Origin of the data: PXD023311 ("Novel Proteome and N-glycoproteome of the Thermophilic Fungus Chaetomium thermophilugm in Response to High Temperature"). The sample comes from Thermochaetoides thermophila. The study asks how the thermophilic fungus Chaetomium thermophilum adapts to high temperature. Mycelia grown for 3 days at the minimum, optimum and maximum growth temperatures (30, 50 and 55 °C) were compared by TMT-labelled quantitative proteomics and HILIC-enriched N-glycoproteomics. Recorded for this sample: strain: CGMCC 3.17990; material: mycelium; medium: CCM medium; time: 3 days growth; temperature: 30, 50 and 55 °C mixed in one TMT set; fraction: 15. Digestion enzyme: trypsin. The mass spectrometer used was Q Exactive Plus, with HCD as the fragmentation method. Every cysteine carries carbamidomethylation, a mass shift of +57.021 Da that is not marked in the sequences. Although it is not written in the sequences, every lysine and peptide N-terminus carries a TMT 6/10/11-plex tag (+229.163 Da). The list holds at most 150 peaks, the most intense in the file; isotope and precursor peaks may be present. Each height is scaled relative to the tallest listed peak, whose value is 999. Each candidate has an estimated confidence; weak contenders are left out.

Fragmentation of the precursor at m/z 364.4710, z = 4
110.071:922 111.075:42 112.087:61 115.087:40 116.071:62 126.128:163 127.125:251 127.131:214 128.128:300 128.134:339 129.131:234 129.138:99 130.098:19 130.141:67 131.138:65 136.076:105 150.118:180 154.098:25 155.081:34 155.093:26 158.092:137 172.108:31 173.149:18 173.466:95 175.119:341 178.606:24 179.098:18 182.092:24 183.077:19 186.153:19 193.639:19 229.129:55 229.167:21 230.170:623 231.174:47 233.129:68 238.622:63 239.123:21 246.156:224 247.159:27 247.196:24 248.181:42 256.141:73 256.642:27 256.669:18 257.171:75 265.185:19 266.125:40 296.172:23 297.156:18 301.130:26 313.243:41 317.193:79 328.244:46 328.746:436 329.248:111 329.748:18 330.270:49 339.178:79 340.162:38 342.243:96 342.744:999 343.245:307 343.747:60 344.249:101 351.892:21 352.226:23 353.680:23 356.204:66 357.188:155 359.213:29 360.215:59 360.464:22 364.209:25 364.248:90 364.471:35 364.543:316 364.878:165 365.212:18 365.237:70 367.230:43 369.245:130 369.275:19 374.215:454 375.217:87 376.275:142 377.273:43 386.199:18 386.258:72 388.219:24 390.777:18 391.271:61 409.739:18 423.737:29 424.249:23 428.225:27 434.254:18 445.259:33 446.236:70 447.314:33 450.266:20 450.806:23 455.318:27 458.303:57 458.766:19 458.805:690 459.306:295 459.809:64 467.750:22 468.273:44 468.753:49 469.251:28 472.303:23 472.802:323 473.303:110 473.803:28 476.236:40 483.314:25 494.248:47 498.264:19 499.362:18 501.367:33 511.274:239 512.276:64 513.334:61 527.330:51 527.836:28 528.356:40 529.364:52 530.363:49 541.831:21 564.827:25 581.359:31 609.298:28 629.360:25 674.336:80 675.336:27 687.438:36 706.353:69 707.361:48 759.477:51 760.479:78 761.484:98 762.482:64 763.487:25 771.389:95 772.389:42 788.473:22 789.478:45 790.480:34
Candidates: {"PKPYHQAR": "confident, 99%"}
Mods: only the fixed ones; Calculated mass: 1453.8560 Da; Error: -0.7 ppm; Explained intensity: 57%; Bonds covered: 7 of 7; From protein: Small ribosomal subunit protein uS4m (CTHT_0032490, G0S573); Residues: 191-198; Protein's organism: Chaetomium thermophilum; Observed mass: 1453.855 Da
Peaks accounted for: 175.119 [y1+] | 246.156 [y2+] | 374.215 [y3+] | 511.274 [y4+] | 256.141 [y4++] | 674.336 [y5+] | 771.389 [y6+] | 386.199 [y6++] | 564.827 [y7++] | 342.744 [b2++] | 391.271 [b3++] | 472.802 [b4++] | 158.092 [y1-NH3+] | 229.129 [y2-NH3+] | 356.204 [y3-H2O+] | 357.188 [y3-NH3+] | 179.098 [y3-NH3++] | 494.248 [y4-NH3+] | 360.215 [precursor-NH3++++] | 364.471 [precursor++++] | 266.125 [int HQ] | 301.130 [int YH] | 455.318 [int KP] | 110.071 [immonium H] | 112.087 [immonium R-NH3] | 136.076 [immonium Y] | 230.170 [cleaved tag] | 126.128 [reporter ion] | 127.125 [reporter ion] | 127.131 [reporter ion] | 128.128 [reporter ion] | 128.134 [reporter ion] | 129.131 [reporter ion] | 129.138 [reporter ion] | 130.141 [reporter ion] | 131.138 [reporter ion] | 111.075 [immonium H iso1] | 231.174 [cleaved tag iso1] | 247.159 [y2+ iso1] | 256.642 [y4++ iso1] | 343.245 [b2++ iso1] | 343.747 [b2++ iso2] | 360.464 [precursor-NH3++++ iso1] | 375.217 [y3+ iso1] | 473.303 [b4++ iso1] | 473.803 [b4++ iso2] | 512.276 [y4+ iso1] | 675.336 [y5+ iso1] | 772.389 [y6+ iso1]